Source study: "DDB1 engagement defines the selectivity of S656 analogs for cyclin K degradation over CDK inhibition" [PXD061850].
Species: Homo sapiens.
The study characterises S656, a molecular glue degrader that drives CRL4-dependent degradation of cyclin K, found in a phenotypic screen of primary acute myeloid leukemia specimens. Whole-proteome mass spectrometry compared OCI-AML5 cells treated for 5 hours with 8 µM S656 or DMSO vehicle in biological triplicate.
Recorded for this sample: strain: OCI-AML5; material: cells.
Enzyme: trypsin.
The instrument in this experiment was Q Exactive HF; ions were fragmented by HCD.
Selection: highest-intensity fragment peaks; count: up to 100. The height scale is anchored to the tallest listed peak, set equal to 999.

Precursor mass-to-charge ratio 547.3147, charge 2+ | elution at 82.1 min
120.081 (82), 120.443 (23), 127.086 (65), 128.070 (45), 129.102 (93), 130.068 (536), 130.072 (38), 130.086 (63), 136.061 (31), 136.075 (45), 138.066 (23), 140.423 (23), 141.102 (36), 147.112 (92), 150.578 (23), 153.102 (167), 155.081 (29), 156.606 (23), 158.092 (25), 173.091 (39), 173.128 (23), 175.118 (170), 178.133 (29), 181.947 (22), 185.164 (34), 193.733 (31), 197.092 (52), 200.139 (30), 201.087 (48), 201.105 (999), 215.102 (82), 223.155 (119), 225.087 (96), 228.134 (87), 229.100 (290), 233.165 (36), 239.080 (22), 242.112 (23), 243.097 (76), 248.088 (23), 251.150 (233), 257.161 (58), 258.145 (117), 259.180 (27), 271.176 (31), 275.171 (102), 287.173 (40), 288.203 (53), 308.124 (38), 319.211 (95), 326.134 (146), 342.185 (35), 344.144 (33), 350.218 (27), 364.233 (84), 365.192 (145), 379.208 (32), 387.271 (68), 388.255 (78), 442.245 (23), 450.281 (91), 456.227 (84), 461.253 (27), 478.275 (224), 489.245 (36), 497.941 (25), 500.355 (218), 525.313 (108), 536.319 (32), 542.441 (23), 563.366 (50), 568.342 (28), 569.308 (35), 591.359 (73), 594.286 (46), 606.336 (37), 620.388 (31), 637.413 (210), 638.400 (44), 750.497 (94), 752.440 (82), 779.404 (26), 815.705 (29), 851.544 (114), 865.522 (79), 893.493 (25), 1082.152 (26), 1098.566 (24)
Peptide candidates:
* (+26)-AMINLHIQK 0.85
Modified residues: an acetaldehyde adduct on the N-terminus | Intensity explained: 40% | Backbone bonds with an ion: 7 of 8 | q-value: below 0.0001 | Protein: CDGSH iron-sulfur domain-containing protein 1 (CISD1, Q9NZ45) | Protein positions: 43-51 | Observed mass: 1092.615 Da
Peak identities: a2 (201.105), b2 (229.100), int. INLH (478.275), int. NLH (365.192), y2-NH3 (258.145), y4 (525.313), y2 (275.171), y1-H2O (129.102), y1 (147.112), b4 (456.227), int. LHI (364.233), y6 (752.440), y7 (865.522), y3 (388.255), y1-NH3 (130.086), y2-H2O (257.161), y5 (638.400), b3 (342.185), b5 (569.308), int. HIQ (379.208)